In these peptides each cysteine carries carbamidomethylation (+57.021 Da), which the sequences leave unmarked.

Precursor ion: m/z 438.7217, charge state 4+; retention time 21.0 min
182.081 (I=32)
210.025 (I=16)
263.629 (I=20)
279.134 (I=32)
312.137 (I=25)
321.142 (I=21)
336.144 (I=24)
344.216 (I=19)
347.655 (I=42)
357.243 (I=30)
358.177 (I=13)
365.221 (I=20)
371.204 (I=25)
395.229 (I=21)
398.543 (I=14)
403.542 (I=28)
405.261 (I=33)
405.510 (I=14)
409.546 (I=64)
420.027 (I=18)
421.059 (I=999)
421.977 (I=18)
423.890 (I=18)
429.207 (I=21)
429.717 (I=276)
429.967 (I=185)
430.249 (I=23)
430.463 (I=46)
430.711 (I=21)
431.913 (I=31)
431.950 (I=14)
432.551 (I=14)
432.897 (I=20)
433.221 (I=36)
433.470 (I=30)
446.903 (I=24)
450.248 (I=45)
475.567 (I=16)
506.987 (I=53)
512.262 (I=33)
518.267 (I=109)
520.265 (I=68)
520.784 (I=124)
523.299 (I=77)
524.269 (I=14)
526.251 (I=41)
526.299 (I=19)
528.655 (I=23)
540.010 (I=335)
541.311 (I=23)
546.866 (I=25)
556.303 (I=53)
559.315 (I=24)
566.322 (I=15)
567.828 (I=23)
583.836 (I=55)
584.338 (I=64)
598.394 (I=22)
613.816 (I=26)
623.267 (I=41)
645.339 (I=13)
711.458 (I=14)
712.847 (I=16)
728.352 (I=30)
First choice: NRNIRLTGDADSEKY
Probability: 90%
Modified residues: none
Calculated mass: 1750.8598 Da
Intensity explained: 15%
Backbone bonds with an ion: 4 of 14
Protein match: Fibrocystin-L (CHLRE_07g340450v5, A0A2K3DKH4)
Protein's organism: Chlamydomonas reinhardtii
Stretches of unproven order: N1-D9, S12-K14
What each peak is: 182.081 is y1; 263.629 is y4++; 312.137 is y5-H2O++; 321.142 is y5++; 347.655 is y6-H2O++; 371.204 is b10+++; 409.546 is b11+++; 520.784 is b9++; 524.269 is b14+++; 526.251 is y4; 556.303 is b10++; 613.816 is b11++; 623.267 is y5-H2O; 712.847 is b13-H2O++

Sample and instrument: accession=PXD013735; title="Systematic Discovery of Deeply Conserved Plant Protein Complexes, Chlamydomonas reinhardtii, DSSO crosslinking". This sample is of Chlamydomonas reinhardtii origin. Sample conditions: run type: fraction series; strain: UTEX 90; material: whole-cell native extract; treatment: DSSO crosslinking (0.5 mM, 1 hour); extract: size exclusion chromatography fraction of native extract; fraction: SEC fraction 14. Protease: chymotrypsin. Acquisition details: instrument Orbitrap Fusion Lumos, fragmentation CID.